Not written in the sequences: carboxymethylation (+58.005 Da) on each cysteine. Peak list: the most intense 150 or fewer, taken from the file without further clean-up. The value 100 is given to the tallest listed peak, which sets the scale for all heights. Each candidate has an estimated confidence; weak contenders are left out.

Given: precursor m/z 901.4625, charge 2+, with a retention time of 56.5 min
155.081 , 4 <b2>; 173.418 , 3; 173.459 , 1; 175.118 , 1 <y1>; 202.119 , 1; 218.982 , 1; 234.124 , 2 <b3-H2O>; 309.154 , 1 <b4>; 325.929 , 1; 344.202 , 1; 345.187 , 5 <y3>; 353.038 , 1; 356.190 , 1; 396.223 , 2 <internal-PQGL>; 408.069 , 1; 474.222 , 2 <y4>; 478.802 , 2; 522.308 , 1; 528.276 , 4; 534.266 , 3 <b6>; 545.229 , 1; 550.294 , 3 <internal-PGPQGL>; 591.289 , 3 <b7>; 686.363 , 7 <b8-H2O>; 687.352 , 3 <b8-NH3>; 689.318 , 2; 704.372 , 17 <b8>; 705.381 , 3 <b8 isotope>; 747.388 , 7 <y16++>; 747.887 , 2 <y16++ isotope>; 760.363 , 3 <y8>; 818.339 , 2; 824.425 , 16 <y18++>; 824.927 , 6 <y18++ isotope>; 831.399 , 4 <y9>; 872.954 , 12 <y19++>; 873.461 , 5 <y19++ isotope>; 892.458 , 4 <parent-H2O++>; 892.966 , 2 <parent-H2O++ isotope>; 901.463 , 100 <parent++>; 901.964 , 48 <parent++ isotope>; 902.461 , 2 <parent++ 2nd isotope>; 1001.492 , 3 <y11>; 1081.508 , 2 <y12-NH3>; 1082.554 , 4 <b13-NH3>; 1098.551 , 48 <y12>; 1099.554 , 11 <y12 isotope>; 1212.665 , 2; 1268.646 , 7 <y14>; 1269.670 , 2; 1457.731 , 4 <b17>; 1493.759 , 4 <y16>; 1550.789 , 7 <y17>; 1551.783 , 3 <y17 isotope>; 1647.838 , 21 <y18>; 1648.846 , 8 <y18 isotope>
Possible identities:
1. GPPGPQGLPGLAGTAGEP[Oxidation]GR [medium]

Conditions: Organism(s): Homo sapiens. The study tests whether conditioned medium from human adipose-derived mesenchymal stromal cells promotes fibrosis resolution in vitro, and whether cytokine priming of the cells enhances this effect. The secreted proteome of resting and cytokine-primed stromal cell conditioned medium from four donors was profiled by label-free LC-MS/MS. Conditions of this sample: strain: adipose-derived mesenchymal stromal cells; material: conditioned medium; treatment: none (resting); extract: proteins retained on 3 kDa filter. The proteins had been digested by trypsin. Run on Orbitrap Fusion.